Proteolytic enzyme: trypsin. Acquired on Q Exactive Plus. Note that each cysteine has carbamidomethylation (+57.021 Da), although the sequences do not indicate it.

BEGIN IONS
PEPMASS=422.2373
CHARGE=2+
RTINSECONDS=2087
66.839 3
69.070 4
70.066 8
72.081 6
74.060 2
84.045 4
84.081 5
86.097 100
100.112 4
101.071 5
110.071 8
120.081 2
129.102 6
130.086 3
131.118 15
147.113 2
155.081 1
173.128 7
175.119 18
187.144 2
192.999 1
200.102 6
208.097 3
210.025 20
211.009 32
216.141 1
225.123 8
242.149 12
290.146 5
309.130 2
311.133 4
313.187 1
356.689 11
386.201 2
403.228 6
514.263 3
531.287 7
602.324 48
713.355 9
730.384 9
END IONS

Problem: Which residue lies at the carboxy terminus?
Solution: Residue: arginine (R).

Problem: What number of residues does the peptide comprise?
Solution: 7 residues.

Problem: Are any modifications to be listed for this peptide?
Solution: Modifications to report: none.

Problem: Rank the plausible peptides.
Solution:
1) IQAQIDR 99%

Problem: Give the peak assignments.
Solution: 84.045 [imm(Q-NH3)], 86.097 [imm(L/I)], 101.071 [imm(Q)], 175.119 [y1], 200.102 [int. QA], 225.123 [b2-NH3], 242.149 [b2], 290.146 [y2], 313.187 [b3], 356.689 [y6-H2O²⁺], 386.201 [y3-NH3], 403.228 [y3], 514.263 [y4-NH3], 531.287 [y4], 602.324 [y5], 713.355 [y6-NH3], 730.384 [y6]

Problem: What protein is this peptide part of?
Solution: Ran-binding protein 9 (Ranbp9, P69566), residues 274 to 280.